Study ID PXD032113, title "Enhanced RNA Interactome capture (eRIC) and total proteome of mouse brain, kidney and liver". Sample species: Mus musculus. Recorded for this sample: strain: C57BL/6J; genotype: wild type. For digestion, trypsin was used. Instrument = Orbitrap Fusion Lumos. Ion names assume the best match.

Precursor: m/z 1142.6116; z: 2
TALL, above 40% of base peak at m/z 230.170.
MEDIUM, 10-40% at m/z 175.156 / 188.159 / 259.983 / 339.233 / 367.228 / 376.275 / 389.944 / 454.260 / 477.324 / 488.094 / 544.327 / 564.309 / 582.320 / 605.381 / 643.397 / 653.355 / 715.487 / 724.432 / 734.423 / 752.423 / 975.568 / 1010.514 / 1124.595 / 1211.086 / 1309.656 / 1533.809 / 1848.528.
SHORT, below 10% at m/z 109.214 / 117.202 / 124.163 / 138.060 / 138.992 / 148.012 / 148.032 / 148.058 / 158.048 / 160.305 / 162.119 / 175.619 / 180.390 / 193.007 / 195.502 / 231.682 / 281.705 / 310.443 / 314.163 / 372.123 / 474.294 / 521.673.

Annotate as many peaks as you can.
- 376.275: y1+ +K[+229.1629]
- 477.324: y2+ +T
- 605.381: y3+ +Q
- 734.423: y4+ +E
- 975.568: y6+ +QL
- 367.228: b1+ +[+229.1629]-H
- 454.260: b2+ +S
- 582.320: b3+ +Q
- 653.355: b4+ +A
- 752.423: b5+ +V
- 1010.514: b7+ +EE
- 1309.656: b10+ +LAD
- 564.309: b3-H2O+
- 339.233: a1+
- 724.432: a5+
- 230.170: intact tag

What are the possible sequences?
[+229.1629]-HSQAVEELADQLEQTK[+229.1629]
Probability correct: 99%
Could also be: n/a

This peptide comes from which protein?
Myosin-9 (Myh9, Q8VDD5), residues 1194 to 1209.